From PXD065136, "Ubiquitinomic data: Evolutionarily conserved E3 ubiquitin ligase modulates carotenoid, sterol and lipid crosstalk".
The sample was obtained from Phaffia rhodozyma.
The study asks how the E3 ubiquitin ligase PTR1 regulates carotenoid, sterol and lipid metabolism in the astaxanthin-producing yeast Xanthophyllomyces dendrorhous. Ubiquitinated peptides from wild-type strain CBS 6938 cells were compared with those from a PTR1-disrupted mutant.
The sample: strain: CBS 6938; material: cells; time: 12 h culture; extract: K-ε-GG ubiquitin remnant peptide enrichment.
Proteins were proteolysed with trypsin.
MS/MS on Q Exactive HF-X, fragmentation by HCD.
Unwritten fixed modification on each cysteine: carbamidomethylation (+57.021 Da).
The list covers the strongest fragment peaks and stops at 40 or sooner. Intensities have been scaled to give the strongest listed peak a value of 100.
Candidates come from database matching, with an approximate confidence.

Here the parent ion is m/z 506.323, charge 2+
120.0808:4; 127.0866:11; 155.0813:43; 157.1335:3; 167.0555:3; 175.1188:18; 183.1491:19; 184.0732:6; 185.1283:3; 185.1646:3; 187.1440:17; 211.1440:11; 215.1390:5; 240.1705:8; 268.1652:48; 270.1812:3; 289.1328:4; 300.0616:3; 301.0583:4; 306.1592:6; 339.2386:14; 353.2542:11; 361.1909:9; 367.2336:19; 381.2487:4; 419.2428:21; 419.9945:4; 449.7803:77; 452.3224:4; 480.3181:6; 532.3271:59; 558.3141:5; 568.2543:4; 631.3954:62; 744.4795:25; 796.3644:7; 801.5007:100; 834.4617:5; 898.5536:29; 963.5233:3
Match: LPGLVIIMR, 99%
Modifications: none
Theoretical neutral mass: 1010.6311 Da
Matched intensity: 85%
Cleavages seen: 8 of 8
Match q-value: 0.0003
Protein match: Phospho-2-dehydro-3-deoxyheptonate aldolase (A0A0F7SXN0)
Species: Phaffia rhodozyma
Neutral mass: 1010.631 Da
Explained peaks: y7 at 801.5007, y8^2 at 449.7803, y5 at 631.3954, y4 at 532.3271, b3 at 268.1652, PG internal at 155.0813, y8 at 898.5536, y6 at 744.4795, y3 at 419.2428, a2 at 183.1491, PGLV internal at 367.2336, y1 at 175.1188, a4 at 353.2542, b2 at 211.1440, PG-CO internal at 127.0866, a3 at 240.1705, b5 at 480.3181, y2 at 306.1592, b4 at 381.2487, a5 at 452.3224, y2-NH3 at 289.1328, GLV internal at 270.1812